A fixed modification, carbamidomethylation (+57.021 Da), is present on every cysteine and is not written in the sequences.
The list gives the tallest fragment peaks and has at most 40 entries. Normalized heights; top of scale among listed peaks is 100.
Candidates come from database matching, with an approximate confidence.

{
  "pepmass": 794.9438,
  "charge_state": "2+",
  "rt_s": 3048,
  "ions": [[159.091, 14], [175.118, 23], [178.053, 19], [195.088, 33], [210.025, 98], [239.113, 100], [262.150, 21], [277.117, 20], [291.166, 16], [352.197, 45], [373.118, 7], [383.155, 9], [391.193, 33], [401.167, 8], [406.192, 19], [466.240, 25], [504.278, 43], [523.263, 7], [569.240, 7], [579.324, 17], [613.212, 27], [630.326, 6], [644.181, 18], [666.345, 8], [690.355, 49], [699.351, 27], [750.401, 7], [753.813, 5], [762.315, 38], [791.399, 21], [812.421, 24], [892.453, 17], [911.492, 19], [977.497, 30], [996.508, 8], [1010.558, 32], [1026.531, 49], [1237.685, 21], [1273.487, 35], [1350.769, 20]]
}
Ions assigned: y3 291.166; y4 406.192; y8 812.421; y12 1237.685; y13 1350.769; b2 239.113; b3 352.197; b4 466.240; y10-NH3²⁺ 504.278
Potential peptides:
  THINVVIIGHVDSGK 98%
Modified residues: none; Molecular formula: C70H117N21O21; Calculated monoisotopic mass: 1587.8733 Da; Mass error: -0.2 ppm; Matched intensity: 30%; Taxon: Salmo salar; Observed mass: 1587.873 Da; Residues whose order the peaks leave open: T1-H2, V5-I7, I8-V11, S13-K15

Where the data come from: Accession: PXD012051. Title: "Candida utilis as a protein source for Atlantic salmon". organism=Salmo salar. Protease: trypsin. Mass spectrometer: Q Exactive.